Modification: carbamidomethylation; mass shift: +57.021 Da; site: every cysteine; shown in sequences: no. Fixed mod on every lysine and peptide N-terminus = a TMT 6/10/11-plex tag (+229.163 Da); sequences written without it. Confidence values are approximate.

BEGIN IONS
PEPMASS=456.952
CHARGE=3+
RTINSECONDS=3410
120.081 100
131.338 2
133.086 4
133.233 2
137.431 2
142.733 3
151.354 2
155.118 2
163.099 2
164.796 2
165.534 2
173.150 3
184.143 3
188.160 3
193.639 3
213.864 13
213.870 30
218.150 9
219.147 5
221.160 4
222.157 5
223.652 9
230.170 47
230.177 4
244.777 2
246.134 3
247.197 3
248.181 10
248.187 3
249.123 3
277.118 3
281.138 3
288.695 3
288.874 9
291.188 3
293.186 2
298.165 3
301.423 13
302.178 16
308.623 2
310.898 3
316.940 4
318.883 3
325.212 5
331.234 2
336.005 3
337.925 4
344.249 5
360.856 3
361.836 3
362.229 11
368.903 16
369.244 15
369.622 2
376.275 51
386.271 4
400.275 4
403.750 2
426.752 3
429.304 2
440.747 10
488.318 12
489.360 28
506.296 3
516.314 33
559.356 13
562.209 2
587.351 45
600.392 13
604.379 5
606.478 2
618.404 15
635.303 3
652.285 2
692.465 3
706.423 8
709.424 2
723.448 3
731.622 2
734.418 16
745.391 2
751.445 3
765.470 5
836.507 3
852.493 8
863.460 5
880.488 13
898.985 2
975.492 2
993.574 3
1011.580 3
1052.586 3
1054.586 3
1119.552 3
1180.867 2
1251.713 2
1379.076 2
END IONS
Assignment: RFAFELK, probability 99%
Monoisotopic mass: 1367.8331 Da
Intensity explained: 55%
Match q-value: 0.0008
Source protein: Dedicator of cytokinesis protein 9 (Dock9, Q8BIK4)
Stretches of unproven order: none
Assignments: 376.275: y1, 489.360: y2, 618.404: y3, 765.470: y4, 836.507: y5, 386.271: b1, 193.639: b1^2, 604.379: b3, 751.445: b4, 880.488: b5, 440.747: b5^2, 993.574: b6, 600.392: y3-H2O, 516.314: b2-NH3, 587.351: b3-NH3, 734.418: b4-NH3, 863.460: b5-NH3, 723.448: a4, 852.493: a5, 249.123: int(FE-CO), 277.118: int(FE), 120.081: imm F, 230.170: whole tag

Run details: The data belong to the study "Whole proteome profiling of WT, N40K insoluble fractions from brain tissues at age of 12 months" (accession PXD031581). The analysed material came from Mus musculus. Sample conditions: run type: fraction series; material: hippocampus; time: 12 months of age; extract: RIPA-insoluble fraction (8 M urea, 2% SDS); tmt mix: wild type and N40K transgenic; fraction: 32. Digested with trypsin. Tandem mass spectra were obtained on Q Exactive HF by means of HCD fragmentation.